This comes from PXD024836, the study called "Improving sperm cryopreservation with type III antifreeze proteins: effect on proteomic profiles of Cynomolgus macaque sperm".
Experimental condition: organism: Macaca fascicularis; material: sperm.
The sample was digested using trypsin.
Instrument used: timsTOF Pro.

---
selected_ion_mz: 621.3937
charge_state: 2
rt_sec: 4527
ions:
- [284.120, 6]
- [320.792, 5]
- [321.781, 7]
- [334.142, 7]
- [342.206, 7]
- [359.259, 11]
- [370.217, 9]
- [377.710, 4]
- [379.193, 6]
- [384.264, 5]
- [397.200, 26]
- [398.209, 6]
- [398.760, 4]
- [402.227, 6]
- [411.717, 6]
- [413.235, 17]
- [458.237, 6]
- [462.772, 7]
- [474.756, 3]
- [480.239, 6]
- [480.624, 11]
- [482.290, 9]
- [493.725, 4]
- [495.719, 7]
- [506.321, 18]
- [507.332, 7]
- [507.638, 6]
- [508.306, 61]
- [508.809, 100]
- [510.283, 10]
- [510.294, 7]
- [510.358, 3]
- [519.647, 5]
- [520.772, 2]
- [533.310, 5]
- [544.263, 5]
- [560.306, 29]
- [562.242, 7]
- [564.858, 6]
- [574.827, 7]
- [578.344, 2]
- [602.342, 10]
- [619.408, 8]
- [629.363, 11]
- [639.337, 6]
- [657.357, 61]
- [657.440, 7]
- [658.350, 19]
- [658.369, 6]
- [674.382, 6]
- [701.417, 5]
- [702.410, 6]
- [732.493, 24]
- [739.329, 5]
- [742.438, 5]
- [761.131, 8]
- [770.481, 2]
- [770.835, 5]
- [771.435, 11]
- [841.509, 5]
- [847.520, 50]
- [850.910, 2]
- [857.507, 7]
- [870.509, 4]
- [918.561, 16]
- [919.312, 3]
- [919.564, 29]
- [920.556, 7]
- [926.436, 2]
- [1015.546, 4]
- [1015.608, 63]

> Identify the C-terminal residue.
Lysine (K)

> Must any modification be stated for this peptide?
No, none to report.

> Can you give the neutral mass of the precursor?
That works out to 1240.773 Da: (m/z − 1.00728) × 2.

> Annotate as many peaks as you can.
y9: 1015.61
int PADIIF: 657.36
y9^2+: 508.31
y7: 847.52
y6: 732.49
y4: 506.32
int ADII: 413.24
y8: 918.56
y3: 359.26
int PADII: 510.28
a5: 482.29
y5: 619.41
b5: 510.29
int PAD: 284.12
y10^2+: 564.86

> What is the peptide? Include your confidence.
IIPADIIFIVK, 99%

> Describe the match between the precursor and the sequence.
Theory gives m/z 621.3970; the error is then -5.4 ppm.

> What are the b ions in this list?
b5.

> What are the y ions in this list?
y3, y4, y5, y6, y7, y8, y9 and y10.

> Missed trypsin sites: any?
None were missed.